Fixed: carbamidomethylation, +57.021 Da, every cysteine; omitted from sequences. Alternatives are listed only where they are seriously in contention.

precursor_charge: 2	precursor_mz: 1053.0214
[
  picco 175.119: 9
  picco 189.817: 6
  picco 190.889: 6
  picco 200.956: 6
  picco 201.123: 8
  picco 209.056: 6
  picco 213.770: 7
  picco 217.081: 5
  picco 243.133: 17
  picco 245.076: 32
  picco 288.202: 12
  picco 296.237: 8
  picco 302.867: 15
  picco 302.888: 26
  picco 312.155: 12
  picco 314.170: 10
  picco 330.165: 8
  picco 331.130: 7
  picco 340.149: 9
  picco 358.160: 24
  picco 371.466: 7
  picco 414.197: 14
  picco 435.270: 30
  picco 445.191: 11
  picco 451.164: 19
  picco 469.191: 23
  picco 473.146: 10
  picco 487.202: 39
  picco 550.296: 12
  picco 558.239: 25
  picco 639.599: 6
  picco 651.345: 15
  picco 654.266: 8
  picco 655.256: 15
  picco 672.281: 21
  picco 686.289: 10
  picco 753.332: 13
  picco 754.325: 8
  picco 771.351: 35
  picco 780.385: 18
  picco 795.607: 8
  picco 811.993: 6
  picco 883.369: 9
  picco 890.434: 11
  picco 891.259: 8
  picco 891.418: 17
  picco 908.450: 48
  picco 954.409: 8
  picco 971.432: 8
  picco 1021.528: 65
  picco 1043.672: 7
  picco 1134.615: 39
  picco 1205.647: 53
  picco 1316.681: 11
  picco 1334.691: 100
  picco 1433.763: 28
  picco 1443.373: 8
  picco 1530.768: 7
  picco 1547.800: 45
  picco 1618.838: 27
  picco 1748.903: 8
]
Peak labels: 175.12 = y1; 288.20 = y2; 435.27 = y3; 550.30 = y4; 651.35 = y5; 780.39 = y6; 908.45 = y7; 1021.53 = y8; 1134.62 = y9; 1205.65 = y10; 1334.69 = y11; 1433.76 = y12; 1547.80 = y13; 1618.84 = y14; 245.08 = b2; 358.16 = b3; 487.20 = b4; 558.24 = b5; 672.28 = b6; 771.35 = b7; 971.43 = b9; 890.43 = y7-H2O; 891.42 = y7-NH3; 1316.68 = y11-H2O; 1530.77 = y13-NH3; 340.15 = b3-H2O; 469.19 = b4-H2O; 654.27 = b6-H2O; 655.26 = b6-NH3; 753.33 = b7-H2O; 754.33 = b7-NH3; 883.37 = b8-NH3; 954.41 = b9-NH3; 217.08 = a2; 330.17 = a3; 243.13 = internal-LE; 314.17 = internal-LEA; 414.20 = internal-EANV
Peptide: [+42.0106]-SDLEANVEALIQETDFLR 45%; or something unlisted 55%
Neutral mass: 2104.028 Da

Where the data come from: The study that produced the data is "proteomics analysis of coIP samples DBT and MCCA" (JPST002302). The sample was taken from Mus musculus. Conditions of this sample: genotype: wild type; treatment: anti-MCCA antibody pull-down. The enzyme used for digestion was trypsin. Instrument: Q Exactive, HCD.